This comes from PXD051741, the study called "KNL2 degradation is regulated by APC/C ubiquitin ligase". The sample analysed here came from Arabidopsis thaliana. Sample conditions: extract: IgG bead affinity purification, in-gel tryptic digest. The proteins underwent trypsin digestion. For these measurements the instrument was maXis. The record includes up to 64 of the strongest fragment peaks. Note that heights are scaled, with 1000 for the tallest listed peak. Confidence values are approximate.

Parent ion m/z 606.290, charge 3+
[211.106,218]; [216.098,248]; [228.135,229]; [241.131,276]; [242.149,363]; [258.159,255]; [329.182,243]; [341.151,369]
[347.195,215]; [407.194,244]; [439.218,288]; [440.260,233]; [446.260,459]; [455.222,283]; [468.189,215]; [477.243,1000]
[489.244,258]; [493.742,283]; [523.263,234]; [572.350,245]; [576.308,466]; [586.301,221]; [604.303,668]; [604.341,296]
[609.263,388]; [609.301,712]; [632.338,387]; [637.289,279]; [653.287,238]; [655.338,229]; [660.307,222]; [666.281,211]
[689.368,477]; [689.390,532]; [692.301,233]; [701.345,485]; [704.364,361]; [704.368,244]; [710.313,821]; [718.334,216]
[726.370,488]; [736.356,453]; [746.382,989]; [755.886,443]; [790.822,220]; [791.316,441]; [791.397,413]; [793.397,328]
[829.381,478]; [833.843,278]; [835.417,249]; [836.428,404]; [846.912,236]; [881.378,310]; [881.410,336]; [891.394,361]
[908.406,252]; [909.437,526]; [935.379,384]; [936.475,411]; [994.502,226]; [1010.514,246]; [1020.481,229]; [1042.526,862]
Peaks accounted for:
y7	746.382
b6	710.313
y8	909.437
y6	689.368
y4	446.260
b5	609.263
y5	632.338
b8-NH3	891.394
y8++	455.222
b8	908.406
y9	1010.514
y3-H2O	329.182
b6-H2O	692.301
y12-H2O++	660.307
y3	347.195
Interpretation: DNLHETPTYGGWVEAK (confident)
Mods: none; Chemical formula: C81H117N21O27; Bond coverage: 9 of 15; Neutral mass: 1815.848 Da; Order not fixed by the main ion series: D1-E5, E14-K16